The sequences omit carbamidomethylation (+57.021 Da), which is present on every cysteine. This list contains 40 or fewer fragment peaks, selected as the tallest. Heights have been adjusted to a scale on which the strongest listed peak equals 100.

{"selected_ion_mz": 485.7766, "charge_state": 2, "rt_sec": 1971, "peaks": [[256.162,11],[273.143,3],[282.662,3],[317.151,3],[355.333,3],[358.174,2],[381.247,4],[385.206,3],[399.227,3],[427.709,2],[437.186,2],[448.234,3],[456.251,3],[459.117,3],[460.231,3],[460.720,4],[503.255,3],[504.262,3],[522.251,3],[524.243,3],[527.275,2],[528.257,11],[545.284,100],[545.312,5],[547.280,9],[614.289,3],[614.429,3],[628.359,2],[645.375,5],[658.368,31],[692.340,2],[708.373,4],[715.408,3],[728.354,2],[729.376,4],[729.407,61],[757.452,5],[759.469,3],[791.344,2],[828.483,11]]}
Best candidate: AAVALPCIR
How sure: 0.99
Modifications: only the fixed ones
Molecular formula: C42H75N13O11S
Theoretical neutral mass: 969.5430 Da
Precursor error: -4.5 ppm
Observed mass: 969.539 Da
Residues whose order the peaks leave open: C7-R9
Peaks accounted for:
y3	448.234
y4	545.284
y4++	273.143
y5	658.368
y6	729.407
y7	828.483
y4-H2O	527.275
y4-NH3	528.257
internal-VALP	381.247

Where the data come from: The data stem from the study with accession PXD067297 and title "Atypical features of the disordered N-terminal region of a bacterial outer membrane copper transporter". The biological source of the sample is Caulobacter vibrioides NA1000. Sample details: strain: NA1000; medium: PYE. Digest: trypsin. Recorded on timsTOF Pro.